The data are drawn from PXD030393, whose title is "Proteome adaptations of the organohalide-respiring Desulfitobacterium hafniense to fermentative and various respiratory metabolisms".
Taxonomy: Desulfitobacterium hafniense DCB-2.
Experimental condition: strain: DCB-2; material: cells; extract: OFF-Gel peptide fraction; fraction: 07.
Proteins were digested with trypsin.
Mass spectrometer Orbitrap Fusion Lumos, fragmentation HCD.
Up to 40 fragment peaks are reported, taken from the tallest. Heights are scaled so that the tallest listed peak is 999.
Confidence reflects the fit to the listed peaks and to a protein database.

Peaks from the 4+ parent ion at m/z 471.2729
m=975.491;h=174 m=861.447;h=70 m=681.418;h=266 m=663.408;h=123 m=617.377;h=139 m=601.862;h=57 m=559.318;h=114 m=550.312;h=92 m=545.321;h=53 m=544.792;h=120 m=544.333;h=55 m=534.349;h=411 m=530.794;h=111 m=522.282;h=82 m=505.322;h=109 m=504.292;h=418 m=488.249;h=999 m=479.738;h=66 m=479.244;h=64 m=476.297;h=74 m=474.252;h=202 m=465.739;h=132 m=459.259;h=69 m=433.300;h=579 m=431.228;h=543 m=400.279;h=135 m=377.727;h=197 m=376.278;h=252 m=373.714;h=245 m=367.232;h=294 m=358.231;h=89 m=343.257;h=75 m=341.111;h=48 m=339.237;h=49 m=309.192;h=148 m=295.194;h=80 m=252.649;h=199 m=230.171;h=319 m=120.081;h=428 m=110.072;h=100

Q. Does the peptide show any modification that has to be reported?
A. Yes. What should be reported: a TMT 6/10/11-plex tag on the N-terminus and a TMT 6/10/11-plex tag on K12.

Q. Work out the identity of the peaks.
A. [(488.249, "b6^2"), (433.300, "y2"), (431.228, "b5^2"), (120.081, "imm(F)"), (504.292, "b2"), (534.349, "y3"), (230.171, "cleaved tag"), (367.232, "b1"), (681.418, "y4"), (376.278, "y1"), (373.714, "b4^2"), (252.649, "b2^2"), (975.491, "b6"), (309.192, "b3^2"), (617.377, "b3"), (663.408, "y4-H2O"), (544.792, "b7^2"), (110.072, "imm(H)"), (476.297, "a2"), (861.447, "b5"), (479.738, "b6-NH3^2"), (479.244, "b6-H2O^2"), (339.237, "a1")]

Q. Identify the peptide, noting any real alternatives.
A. [+229.1629]-HHLEDNILFTGK[+229.1629] (prob. 99%)

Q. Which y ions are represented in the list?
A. y1, y2, y3 and y4.

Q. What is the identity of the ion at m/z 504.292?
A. The peak at m/z 504.292 is assigned to b2, which represents the first 2 residues (HH), charge 1+.

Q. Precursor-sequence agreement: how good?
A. The m/z calculates to 471.2701, so the error is +5.9 ppm.

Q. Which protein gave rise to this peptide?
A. Glycosyl transferase group 1 (Dhaf_4496, B8FWJ9), residues 241 to 252.